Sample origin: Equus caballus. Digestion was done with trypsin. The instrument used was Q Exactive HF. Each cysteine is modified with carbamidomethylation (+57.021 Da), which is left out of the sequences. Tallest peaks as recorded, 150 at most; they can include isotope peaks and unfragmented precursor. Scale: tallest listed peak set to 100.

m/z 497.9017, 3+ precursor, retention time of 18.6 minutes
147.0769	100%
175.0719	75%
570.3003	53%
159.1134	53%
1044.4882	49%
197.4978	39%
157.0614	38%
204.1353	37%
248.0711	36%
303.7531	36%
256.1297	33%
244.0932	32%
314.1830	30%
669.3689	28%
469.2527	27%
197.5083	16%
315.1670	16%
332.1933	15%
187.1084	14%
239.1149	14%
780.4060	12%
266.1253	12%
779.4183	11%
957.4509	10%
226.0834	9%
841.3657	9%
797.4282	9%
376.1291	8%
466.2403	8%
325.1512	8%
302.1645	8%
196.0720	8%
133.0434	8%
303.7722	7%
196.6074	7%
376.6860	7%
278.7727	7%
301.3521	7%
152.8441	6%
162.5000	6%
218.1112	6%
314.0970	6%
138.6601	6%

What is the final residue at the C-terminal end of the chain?
Residue: lysine (K).

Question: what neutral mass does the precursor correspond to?
The neutral mass is 1490.683 Da, from (m/z − 1.00728) × 3.

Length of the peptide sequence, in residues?
Length: 14 residues.

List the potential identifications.
SSSSVSCQVTHQGK (high, 99%)

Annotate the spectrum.
Imm-C(cam) 133.0434; a2+ 147.0769; b2-H2O+ 157.0614; b2+ 175.0719; y2-NH3+ 187.1084; y2+ 204.1353; int TH 239.1149; b3-H2O+ 244.0932; int SC 248.0711; int HQ 266.1253; y3-H2O+ 314.1830; y3-NH3+ 315.1670; y3+ 332.1933; int SCQ 376.1291; int QVTH 466.2403; y4+ 469.2527; y5+ 570.3003; y6+ 669.3689; y7-H2O+ 779.4183; y7-NH3+ 780.4060; y7+ 797.4282; y8+ 957.4509; y9+ 1044.4882

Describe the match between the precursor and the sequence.
m/z calculated: 497.9001. Resulting error: +3.3 ppm.

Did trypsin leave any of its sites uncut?
There are none.

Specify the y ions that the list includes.
y2, y3, y4, y5, y6, y7, y8 and y9.